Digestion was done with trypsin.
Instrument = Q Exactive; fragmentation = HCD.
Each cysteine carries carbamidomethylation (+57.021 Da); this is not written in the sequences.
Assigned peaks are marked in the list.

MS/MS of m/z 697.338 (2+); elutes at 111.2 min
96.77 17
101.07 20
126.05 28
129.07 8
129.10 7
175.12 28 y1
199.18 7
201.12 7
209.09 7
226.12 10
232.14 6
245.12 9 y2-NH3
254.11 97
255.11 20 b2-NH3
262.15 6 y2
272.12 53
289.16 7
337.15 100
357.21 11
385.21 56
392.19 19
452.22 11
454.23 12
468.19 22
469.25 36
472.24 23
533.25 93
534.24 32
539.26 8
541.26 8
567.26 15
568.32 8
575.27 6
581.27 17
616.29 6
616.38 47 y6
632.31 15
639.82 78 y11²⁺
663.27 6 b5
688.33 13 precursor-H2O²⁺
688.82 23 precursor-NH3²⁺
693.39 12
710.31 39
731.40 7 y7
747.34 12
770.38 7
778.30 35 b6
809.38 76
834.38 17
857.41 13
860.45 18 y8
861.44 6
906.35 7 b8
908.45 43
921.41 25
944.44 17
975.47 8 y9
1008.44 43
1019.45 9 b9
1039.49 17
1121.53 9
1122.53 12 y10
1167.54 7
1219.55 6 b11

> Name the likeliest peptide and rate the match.
#1 DRFDEDGALISR: 99%

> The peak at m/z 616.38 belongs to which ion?
The peak at m/z 616.38 belongs to y6, i.e. the last 6 residues (GALISR), charge 1+.

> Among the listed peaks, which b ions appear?
b5, b6, b8, b9 and b11.

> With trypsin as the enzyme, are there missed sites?
The enzyme failed to cut after R2, giving a count of 1.

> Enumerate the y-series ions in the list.
y1, y2, y6, y7, y8, y9, y10 and y11.